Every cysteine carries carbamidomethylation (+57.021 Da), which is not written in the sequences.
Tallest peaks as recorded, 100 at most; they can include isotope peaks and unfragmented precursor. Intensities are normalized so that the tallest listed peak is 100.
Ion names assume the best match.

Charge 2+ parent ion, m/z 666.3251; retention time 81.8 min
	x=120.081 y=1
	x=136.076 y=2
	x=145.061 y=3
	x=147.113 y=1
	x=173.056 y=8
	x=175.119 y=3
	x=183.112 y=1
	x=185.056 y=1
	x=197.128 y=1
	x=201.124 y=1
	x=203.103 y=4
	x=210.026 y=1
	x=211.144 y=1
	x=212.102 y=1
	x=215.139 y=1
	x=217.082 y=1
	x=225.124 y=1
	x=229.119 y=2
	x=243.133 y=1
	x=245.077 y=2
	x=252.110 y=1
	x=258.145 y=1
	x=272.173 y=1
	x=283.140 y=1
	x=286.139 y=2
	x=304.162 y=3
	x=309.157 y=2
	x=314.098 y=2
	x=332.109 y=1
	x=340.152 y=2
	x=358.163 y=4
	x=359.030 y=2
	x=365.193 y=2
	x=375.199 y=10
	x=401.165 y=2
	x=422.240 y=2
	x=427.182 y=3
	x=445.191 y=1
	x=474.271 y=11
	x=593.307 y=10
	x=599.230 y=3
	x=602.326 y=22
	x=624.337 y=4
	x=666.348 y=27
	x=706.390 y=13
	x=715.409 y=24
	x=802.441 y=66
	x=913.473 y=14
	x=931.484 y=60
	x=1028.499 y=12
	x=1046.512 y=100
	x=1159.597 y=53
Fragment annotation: a1 at 145.061; b1 at 173.056; y1 at 175.119; SL-H2O internal at 183.112; SL internal at 201.124; ES internal at 217.082; LD internal at 229.119; DE internal at 245.077; a2 at 258.145; b2 at 286.139; y2 at 304.162; DES-H2O internal at 314.098; DES internal at 332.109; LDE-H2O internal at 340.152; LDE internal at 358.163; y3 at 375.199; b3 at 401.165; LDES internal at 445.191; y4 at 474.271; b5-H2O at 599.230; y5 at 602.326; y6 at 715.409; y7 at 802.441; y8-H2O at 913.473; y8 at 931.484; b9 at 1028.499; y9 at 1046.512; y10 at 1159.597
Likeliest peptide: [+43.0058]-ELDESLQVAER
Conf.: 0.90
Could also be: none in contention
Modifications: carbamylation on the N-terminus | Calculated mass: 1330.6365 Da | Mass error: -0.6 ppm | Explained intensity: 84% | Precursor neutral mass: 1330.636 Da

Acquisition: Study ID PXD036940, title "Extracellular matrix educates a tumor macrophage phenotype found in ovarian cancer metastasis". The sample analysed here came from Homo sapiens. Sample conditions: clinical group: ovarian cancer metastasis; extract: ECM enrichment, urea solubilization, trypsin digest. Protease: trypsin. Mass spectrometer used: Q Exactive.